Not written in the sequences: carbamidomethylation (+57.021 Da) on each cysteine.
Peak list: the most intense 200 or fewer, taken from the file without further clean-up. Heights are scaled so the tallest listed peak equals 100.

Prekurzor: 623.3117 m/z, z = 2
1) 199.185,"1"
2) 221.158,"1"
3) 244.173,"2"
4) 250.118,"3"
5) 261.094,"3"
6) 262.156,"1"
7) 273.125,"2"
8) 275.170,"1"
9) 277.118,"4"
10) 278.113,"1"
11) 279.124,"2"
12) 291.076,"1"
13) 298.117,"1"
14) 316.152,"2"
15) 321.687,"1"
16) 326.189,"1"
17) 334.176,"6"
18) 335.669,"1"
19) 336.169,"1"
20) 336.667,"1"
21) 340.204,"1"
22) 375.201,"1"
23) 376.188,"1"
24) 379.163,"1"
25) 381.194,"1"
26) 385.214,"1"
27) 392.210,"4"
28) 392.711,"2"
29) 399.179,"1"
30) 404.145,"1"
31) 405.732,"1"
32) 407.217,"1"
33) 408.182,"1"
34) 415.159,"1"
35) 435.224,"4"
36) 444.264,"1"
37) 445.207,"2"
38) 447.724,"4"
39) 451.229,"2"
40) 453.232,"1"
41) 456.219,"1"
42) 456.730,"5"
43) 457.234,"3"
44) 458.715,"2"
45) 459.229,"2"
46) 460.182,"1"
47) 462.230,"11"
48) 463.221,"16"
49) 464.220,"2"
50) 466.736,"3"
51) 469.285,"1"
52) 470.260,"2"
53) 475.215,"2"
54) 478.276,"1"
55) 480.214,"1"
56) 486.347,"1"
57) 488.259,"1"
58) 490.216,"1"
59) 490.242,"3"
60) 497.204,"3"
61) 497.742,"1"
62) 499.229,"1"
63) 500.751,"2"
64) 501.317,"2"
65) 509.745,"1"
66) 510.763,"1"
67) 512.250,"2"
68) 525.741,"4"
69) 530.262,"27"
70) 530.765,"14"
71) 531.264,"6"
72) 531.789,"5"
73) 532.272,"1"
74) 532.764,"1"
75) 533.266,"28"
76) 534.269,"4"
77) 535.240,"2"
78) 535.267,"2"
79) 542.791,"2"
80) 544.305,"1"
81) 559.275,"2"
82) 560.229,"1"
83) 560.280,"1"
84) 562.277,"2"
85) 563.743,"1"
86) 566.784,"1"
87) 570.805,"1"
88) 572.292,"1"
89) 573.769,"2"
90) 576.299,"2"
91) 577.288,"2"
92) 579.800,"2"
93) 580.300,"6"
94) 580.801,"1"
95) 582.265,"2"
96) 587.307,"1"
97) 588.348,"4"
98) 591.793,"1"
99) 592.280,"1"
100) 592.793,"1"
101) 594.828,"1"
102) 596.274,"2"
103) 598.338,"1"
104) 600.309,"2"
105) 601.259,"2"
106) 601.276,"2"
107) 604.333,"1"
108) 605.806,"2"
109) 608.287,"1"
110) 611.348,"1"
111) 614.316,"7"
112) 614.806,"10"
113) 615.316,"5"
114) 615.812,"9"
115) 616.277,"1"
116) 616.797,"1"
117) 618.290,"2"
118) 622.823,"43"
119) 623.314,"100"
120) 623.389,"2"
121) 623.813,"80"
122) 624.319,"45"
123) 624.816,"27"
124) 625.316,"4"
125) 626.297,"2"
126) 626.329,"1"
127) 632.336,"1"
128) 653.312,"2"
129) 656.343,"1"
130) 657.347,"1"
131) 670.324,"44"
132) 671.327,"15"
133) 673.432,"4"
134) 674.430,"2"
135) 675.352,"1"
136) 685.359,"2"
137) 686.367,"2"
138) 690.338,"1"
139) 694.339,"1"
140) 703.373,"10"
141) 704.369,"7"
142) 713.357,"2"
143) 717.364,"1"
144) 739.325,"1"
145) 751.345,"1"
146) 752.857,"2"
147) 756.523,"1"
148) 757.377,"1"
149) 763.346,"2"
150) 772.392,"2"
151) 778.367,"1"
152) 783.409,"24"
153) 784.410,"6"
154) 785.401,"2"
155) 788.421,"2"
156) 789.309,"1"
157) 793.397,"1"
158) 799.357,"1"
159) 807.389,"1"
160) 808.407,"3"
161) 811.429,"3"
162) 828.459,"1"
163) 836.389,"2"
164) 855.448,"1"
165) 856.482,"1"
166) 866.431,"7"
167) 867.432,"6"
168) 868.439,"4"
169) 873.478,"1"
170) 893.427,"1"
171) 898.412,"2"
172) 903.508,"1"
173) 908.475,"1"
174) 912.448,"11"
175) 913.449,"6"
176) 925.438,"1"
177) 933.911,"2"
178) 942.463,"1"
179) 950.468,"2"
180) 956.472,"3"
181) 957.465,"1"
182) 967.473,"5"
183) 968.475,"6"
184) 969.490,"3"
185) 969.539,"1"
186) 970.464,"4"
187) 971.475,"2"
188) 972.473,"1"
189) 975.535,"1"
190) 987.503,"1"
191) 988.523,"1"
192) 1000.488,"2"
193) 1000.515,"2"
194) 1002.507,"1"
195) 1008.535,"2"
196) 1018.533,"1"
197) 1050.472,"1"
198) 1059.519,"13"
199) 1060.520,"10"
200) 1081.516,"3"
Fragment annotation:
  375.201 y3 +AER
  462.230 y4 +S
  533.266 y5 +A
  670.324 y6 +H
  335.669 y6++
  783.409 y7 +L
  392.210 y7++
  912.448 y8 +E
  456.730 y8++
  1059.519 y9 +F
  530.262 y9++
  579.800 y10++ +V
  334.176 b3 +SVF
  463.221 b4 +E
  576.299 b5 +L
  713.357 b6 +H
  942.463 b9 +ASA
  447.724 y8-H2O++
  445.207 b4-H2O
  435.224 a4
  614.316 precursor-H2O++
  614.806 precursor-NH3++
  623.314 precursor++
  277.118 FE internal
  376.188 VFE internal
  451.229 ELHA internal
  392.711 y7++ isotope
  457.234 y8++ isotope
  464.220 b4 isotope
  530.765 y9++ isotope
  531.264 y9++ 2nd isotope
  534.269 y5 isotope
  623.813 precursor++ isotope
  624.319 precursor++ 2nd isotope
  624.816 precursor++ 3rd isotope
  671.327 y6 isotope
  784.410 y7 isotope
  913.449 y8 isotope
  1060.520 y9 isotope
Interpretation: SVFELHASAER [0.99]
PTMs: none | Molecular formula: C54H84N16O18 | Precursor error: -4.9 ppm | Bonds covered: 9 of 10 | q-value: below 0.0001 | Precursor neutral mass: 1244.609 Da

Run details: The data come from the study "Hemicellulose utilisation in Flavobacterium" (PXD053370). Organism of origin: Flavobacterium sp. F52. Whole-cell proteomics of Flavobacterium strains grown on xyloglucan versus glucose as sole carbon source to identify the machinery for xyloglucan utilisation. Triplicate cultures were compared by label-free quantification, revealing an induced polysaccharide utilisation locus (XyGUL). Conditions of this sample: strain: DSM2064 (UW101); material: whole cells; medium: minimal A medium with xyloglucan. Enzymatic digestion was performed using trypsin. Acquisition was done on Orbitrap Fusion.